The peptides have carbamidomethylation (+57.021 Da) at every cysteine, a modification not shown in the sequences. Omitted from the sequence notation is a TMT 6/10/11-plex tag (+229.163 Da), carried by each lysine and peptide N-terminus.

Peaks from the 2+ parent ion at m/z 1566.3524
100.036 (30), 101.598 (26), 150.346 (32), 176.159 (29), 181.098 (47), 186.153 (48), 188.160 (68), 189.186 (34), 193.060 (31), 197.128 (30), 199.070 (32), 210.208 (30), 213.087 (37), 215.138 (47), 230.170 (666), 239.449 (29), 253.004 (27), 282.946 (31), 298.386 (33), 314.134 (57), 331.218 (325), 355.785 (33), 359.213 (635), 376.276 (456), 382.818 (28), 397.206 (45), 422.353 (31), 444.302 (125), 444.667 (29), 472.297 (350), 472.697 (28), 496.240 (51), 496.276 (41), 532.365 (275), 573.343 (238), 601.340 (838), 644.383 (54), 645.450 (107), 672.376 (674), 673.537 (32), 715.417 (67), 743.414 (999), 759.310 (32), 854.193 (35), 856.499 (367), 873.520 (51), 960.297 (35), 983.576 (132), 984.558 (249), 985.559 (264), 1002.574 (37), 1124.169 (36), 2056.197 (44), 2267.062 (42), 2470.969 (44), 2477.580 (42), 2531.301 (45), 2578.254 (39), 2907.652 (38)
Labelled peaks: 376.28 y1+ | 532.37 y3+ | 645.45 y4+ | 1002.57 y7+ | 359.21 b1+ | 472.30 b2+ | 601.34 b3+ | 672.38 b4+ | 743.41 b5+ | 856.50 b6+ | 984.56 b7+ | 985.56 y7-NH3+ | 331.22 a1+ | 444.30 a2+ | 573.34 a3+ | 644.38 a4+ | 715.42 a5+ | 213.09 int. PD | 314.13 int. PDT | 230.17 whole tag
Interpretation: ELEAAIQPDTSLVSVM(+15.99)TVNNEIGVK (90%)
Mods: oxidation on M16 | Formula: C130[13C]8H233N31[15N]2O46S | Theoretical neutral mass: 3130.6837 Da | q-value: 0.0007 | Protein's organism: Mus musculus | Stretches of unproven order: P8-V18, N19-E21, G23-V24

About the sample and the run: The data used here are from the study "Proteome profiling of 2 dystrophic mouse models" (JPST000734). The sample material stems from Mus musculus. Conditions of this sample: strain: C57BL/6 background; material: tibialis anterior muscle; health: mixed: healthy and Duchenne muscular dystrophy models; time: 80 weeks of age; multiplexed genotypes: wild type, mdx, mdx52 (3 mice each); fraction: IEF fraction 14. The proteins were cleaved with trypsin. The mass spectrometer used was Q Exactive, with HCD as the fragmentation method.